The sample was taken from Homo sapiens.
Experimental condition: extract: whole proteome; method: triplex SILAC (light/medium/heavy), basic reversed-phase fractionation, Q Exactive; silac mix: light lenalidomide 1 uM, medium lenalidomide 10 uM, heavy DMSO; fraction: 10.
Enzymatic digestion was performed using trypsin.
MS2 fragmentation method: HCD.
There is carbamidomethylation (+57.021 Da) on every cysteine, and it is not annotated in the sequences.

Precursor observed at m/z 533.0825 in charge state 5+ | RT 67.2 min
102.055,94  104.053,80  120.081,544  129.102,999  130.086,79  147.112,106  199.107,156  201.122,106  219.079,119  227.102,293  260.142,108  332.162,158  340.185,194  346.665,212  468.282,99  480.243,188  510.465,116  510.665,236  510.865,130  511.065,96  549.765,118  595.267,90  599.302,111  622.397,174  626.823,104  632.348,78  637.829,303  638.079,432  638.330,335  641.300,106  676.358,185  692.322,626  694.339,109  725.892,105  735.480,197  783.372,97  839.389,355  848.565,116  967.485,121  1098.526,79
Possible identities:
* LPELKPVDKESEVVMKFPDGFEK [90%]
Molecular formula: C122H193N27O37S | Precursor mass error: -0.4 ppm | Backbone bonds with an ion: 11 of 22 | Species: Homo sapiens | Precursor neutral mass: 2660.376 Da | Residues whose order the peaks leave open: P2-E3, L4-K5, P6-V13, G20-E22
Fragment matches: y(1) = 147.112, y(4) = 480.243, y(5) = 595.267, y(6) = 692.322, y(6)^2+ = 346.665, y(7) = 839.389, y(8) = 967.485, y(9) = 1098.526, y(9)^2+ = 549.765, y(10)^2+ = 599.302, y(18)^3+ = 694.339, y(22)^5+ = 510.465, b(3) = 340.185, y(1)-H2O = 129.102, y(1)-NH3 = 130.086, internal PELK = 468.282, imm. E = 102.055, imm. M = 104.053, imm. F = 120.081, y(22)^5+ iso1 = 510.665, y(22)^5+ iso2 = 510.865, y(22)^5+ iso3 = 511.065